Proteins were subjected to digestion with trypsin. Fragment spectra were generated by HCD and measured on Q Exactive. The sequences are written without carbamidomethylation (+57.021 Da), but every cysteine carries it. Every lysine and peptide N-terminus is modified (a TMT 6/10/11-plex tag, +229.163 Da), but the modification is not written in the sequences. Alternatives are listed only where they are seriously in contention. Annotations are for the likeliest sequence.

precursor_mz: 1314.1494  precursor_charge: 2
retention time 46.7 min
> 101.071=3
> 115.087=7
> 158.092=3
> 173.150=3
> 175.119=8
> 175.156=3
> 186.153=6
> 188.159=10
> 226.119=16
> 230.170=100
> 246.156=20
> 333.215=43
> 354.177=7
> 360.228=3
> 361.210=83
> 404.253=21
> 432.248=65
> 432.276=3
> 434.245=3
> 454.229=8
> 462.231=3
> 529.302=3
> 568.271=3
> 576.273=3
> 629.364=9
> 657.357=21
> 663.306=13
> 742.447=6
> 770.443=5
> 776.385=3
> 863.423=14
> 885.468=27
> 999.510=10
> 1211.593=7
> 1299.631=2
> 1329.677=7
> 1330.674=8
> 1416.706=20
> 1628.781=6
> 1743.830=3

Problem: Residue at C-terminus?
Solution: Arginine, symbol R.

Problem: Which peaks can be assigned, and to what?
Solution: {"Imm-Q": 101.071, "y1-17": 158.092, "y1": 175.119, "PQ internal": 226.119, "intact tag": 230.170, "y2": 246.156, "a1": 333.215, "PQQ internal": 354.177, "b1": 361.210, "a2": 404.253, "b2": 432.248, "PQLD internal": 454.229, "y4": 462.231, "b3": 529.302, "PQLDN internal": 568.271, "y5": 576.273, "a4": 629.364, "b4": 657.357, "y6": 663.306, "a5": 742.447, "b5": 770.443, "y7": 776.385, "y8": 863.423, "b6": 885.468, "b7": 999.510, "b9": 1211.593, "y12": 1329.677, "y12 13C": 1330.674, "y13": 1416.706, "y15": 1628.781}

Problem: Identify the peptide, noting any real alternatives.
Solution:
- MAPQLDNPDSPQQISISNSEAR [0.99]

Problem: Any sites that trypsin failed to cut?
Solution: Count: 0.

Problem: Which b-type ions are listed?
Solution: b1, b2, b3, b4, b5, b6, b7 and b9.